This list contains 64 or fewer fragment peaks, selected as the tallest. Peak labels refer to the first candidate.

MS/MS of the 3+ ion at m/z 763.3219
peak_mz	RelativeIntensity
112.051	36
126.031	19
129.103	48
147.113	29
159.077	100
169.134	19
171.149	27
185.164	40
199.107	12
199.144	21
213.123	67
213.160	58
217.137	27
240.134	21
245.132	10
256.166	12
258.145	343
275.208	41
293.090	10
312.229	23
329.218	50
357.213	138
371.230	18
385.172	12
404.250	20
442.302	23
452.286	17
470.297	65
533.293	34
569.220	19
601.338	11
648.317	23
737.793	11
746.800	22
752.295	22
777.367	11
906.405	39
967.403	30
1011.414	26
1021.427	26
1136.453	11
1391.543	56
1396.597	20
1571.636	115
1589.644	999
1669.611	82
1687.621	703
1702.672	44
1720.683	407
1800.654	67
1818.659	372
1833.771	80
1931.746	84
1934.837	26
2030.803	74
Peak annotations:
129.103  y1-H2O
147.113  y1
159.077  b2
171.149  int(VV-CO)
185.164  int(VI-CO)
199.107  int(PT)
199.144  int(VV)
213.160  int(VI)
217.137  int(IM-CO)
240.134  b3-H2O
245.132  int(IM)
256.166  int(GVV)
258.145  b3
275.208  y2
312.229  int(VVI)
329.218  a4
357.213  b4
385.172  int(PTGE)
404.250  y3
442.302  a5
452.286  b5-H2O
470.297  b5
533.293  y4
601.338  b6
648.317  y5
746.800  y13-H3PO4 2+
777.367  y6
906.405  y7
1021.427  y8
1136.453  y9
1391.543  y12-H3PO4
1589.644  y14-H3PO4
1669.611  y14-H2O
1687.621  y14
1720.683  y15-H3PO4
1800.654  y15-H2O
1818.659  y15
1833.771  y16-H3PO4
1931.746  y16
2030.803  y17
Proposed sequence: TGVVIMPTGES[Phospho]DDEEDEEKK
Probability: 90%
Competing matches: TGVVIMPT[Phospho]GESDDEEDEEKK (confidence 5%)
Same sequence; the site is what is uncertain.
Modified residues: phosphorylation on S11 | Elemental formula: C90H147N22O43PS | Calculated mass: 2286.9451 Da | Share of listed intensity explained: 90% | Protein: PRKC apoptosis WT1 regulator protein (A0A913XDH6) | Protein's organism: Exaiptasia diaphana | Precursor neutral mass: 2286.944 Da | Order taken from the database: T1-G2, P7-S11

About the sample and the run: The sample originates from Exaiptasia diaphana. Sample conditions: material: whole anemones; extract: TiO2 phosphopeptide enrichment after high pH fractionation. The proteins were cleaved with trypsin. These are deconvoluted peaks, so an ion of higher charge, the precursor included, can appear at its 1+ m/z.